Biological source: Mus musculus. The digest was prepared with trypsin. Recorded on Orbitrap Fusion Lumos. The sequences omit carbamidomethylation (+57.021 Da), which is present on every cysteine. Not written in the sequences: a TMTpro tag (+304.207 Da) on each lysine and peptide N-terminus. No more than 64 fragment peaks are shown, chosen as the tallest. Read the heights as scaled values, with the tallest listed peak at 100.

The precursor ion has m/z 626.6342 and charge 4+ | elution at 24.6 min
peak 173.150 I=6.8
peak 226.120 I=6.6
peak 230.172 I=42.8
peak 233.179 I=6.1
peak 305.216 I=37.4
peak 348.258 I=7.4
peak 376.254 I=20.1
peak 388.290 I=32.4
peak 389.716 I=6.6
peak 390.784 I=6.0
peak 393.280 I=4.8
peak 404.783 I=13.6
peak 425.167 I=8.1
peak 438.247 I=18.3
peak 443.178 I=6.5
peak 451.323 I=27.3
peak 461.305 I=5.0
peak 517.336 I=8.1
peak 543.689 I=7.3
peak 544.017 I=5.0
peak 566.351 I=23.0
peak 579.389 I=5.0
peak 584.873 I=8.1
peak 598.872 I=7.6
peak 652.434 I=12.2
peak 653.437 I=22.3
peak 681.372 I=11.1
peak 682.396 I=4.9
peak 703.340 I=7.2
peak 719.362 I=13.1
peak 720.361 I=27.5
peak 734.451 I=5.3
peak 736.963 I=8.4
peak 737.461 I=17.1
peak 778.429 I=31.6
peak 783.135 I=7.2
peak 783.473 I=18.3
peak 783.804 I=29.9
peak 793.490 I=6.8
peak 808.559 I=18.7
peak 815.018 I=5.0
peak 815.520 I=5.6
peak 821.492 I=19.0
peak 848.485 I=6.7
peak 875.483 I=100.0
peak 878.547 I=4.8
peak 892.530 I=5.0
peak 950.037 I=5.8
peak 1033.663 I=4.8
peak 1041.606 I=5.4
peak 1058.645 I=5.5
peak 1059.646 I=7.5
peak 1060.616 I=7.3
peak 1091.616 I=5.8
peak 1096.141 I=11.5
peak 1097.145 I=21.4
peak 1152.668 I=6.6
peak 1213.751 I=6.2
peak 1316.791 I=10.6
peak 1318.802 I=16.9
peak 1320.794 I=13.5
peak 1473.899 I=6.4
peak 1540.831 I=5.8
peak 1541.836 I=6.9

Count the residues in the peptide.
11 amino acid residues.

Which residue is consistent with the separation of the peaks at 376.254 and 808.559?
The gap is 432.305, which matches lysine (K) with a TMTpro tag, residue mass 432.302.

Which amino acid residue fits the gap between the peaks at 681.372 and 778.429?
They sit 97.057 apart, and that matches proline (P) (residue mass 97.053).

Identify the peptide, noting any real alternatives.
AKPQYKPPDDK
Conf.: high, 99%
Also possible: none

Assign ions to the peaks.
- y5, 875.483
- intact tag, 305.216
- y4, 778.429
- y1, 451.323
- y2, 566.351
- b1, 376.254
- int KPQY, 821.492
- b2, 808.559
- y5^2+, 438.247
- b2^2+, 404.783
- y3, 681.372
- int PPDD, 425.167
- b4^2+, 517.336
- b5^2+, 598.872
- a1, 348.258
- b6^3+, 543.689
- y9^2+, 848.485
- y4^2+, 389.716
- b6^2+ isotope, 815.520
- b6^2+, 815.018
- b4, 1033.663